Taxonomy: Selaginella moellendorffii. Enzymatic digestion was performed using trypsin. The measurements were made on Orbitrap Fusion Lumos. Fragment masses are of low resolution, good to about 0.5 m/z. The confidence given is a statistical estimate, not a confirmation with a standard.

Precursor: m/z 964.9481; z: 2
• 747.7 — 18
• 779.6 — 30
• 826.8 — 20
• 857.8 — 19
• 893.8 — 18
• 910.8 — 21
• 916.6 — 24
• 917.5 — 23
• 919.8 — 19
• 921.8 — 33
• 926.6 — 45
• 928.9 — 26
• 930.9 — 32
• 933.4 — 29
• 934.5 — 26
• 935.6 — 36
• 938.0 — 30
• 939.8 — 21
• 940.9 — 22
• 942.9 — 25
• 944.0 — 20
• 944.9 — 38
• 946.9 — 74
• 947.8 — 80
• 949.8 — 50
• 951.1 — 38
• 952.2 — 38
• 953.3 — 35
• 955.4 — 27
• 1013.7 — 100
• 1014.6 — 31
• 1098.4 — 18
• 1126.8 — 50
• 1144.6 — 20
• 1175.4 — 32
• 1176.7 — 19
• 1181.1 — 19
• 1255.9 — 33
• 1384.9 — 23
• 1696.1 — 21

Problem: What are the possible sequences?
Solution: SQESLEELSFM(ox)NNGISK (very high, 99%)

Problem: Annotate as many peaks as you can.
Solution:
779.6: y7
857.8: y15++
916.6: b8
921.8: y16++
926.6: y8
1013.7: y9
1014.6: y9 isotope
1126.8: y10
1255.9: y11
1384.9: y12
1696.1: b15 or y15-H2O